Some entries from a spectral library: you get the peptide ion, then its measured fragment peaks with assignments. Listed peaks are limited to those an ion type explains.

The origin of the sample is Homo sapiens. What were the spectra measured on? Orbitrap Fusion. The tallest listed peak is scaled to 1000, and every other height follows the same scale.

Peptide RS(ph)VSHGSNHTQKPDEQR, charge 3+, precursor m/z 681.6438
175.118 (78) y1+
230.113 (22) TQ internal
303.177 (231) y2+
324.106 (43) b2+
325.198 (36) b3-H3PO4+
432.220 (178) y3+
450.723 (27) y7++
472.726 (66) b9-H3PO4++
501.247 (73) y8++
521.713 (30) b9++
523.250 (57) b10-H3PO4++
549.290 (26) b5-H3PO4+
560.776 (40) y9-H2O++
563.233 (32) b10-H2O++
569.778 (61) y9++
587.279 (78) b11-H3PO4++
627.279 (33) y5-NH3+
644.301 (450) y5+
648.984 (1000) prec-H3PO4+++
651.327 (112) b12-H3PO4++
675.640 (88) prec-H2O+++
675.971 (142) prec-NH3+++
698.831 (33) y12++
700.319 (27) b12++
757.367 (55) b14-H3PO4++
767.364 (29) y13++
772.393 (153) y6+
807.383 (101) b8-H3PO4+
810.875 (21) y14++
821.888 (60) b15-H3PO4++
860.412 (24) y15++
882.437 (28) y7-H2O+
883.430 (48) y7-NH3+
900.449 (177) y7+
905.365 (29) b8+
944.443 (47) b9-H3PO4+
1001.499 (173) y8+
Probability: 95%

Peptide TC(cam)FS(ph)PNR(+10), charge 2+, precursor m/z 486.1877
120.079 (58) immonium F
133.042 (24) immonium C(cam)
185.125 (74) y1+
234.088 (89) a2+
262.082 (187) b2+
280.107 (55) C(cam)F-CO internal
299.166 (24) y2+
306.657 (29) y5-H3PO4++
308.104 (29) C(cam)F internal
378.205 (18) y3-H2O+
386.671 (66) y6-H3PO4++
396.218 (297) y3+
435.659 (52) y6++
465.239 (208) y4-H3PO4+
478.167 (15) b4-H3PO4+
545.203 (30) y4-H2O+
563.212 (61) y4+
612.304 (1000) y5-H3PO4+
710.279 (62) y5+
772.329 (102) y6-H3PO4+
853.282 (17) y6-NH3+
Probability: 99%